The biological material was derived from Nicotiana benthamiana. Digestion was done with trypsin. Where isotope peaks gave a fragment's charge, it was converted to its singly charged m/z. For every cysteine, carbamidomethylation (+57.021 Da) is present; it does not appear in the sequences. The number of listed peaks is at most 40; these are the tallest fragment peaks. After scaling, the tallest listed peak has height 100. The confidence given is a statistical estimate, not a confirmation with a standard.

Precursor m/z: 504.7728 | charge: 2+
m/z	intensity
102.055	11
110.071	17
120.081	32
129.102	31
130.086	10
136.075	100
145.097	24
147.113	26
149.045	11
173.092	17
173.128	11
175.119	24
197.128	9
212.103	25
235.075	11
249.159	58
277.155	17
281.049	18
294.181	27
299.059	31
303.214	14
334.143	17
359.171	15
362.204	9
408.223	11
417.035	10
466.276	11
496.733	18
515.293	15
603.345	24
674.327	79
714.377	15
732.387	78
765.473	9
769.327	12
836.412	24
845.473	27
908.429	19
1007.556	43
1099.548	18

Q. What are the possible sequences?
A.
* YLQ[+0.9840]LQSGAK: 0.98

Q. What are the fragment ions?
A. y1-H2O at 129.10, y1-NH3 at 130.09, immonium Y at 136.08, y1 at 147.11, y4-NH3²⁺ at 173.09, a2 at 249.16, b2 at 277.16, y4 at 362.20, y6 at 603.35, y7-H2O at 714.38, y7 at 732.39, y8 at 845.47

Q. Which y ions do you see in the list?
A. y1, y4, y6, y7 and y8.

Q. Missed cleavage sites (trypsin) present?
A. None present.